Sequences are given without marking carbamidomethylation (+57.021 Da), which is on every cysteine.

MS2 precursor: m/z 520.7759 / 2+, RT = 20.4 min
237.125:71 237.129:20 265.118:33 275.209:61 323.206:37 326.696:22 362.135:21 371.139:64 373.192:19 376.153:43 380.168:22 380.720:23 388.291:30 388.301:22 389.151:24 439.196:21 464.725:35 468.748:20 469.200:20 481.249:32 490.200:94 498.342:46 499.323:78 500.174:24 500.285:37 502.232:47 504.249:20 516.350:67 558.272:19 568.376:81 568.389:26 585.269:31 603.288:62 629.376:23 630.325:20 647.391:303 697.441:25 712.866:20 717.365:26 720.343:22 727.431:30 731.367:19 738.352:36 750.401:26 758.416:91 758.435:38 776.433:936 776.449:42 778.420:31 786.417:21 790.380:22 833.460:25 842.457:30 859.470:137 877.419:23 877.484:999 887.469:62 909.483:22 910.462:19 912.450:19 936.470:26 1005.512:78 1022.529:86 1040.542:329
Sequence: YTEMQLKK (0.99)
Modified residues: none | Formula: C46H77N11O14S | Calculated mass: 1039.5372 Da | Precursor mass error: +0.0 ppm | Matched intensity: 72% | Bond coverage: 6 of 7 | Order taken from the database: none
Assignments: 237.125 is a2+ | 265.118 is b2+ | 275.209 is y2+ | 371.139 is EMQ-H2O internal | 373.192 is MQL internal | 376.153 is b3-H2O+ | 388.291 is y3+ | 389.151 is EMQ internal | 490.200 is TEMQ internal | 498.342 is y4-H2O+ | 499.323 is y4-NH3+ | 502.232 is EMQL internal | 516.350 is y4+ | 647.391 is y5+ | 758.416 is y6-H2O+ | 776.433 is y6+ | 859.470 is y7-H2O+ | 877.419 is b7-NH3+ | 877.484 is y7+ | 1040.542 is precursor+

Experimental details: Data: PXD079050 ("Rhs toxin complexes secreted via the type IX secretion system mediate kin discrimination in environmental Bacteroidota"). Sample species: Chryseobacterium nematophagum. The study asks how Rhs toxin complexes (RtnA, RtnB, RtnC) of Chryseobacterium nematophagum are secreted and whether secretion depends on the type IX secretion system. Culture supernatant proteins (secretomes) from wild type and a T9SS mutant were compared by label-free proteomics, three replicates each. Conditions of this sample: material: culture supernatant (secreted proteins); genotype: wild type; time: overnight culture; extract: TCA precipitation. The proteins had been digested by trypsin. Measurements were performed with timsTOF HT as the instrument.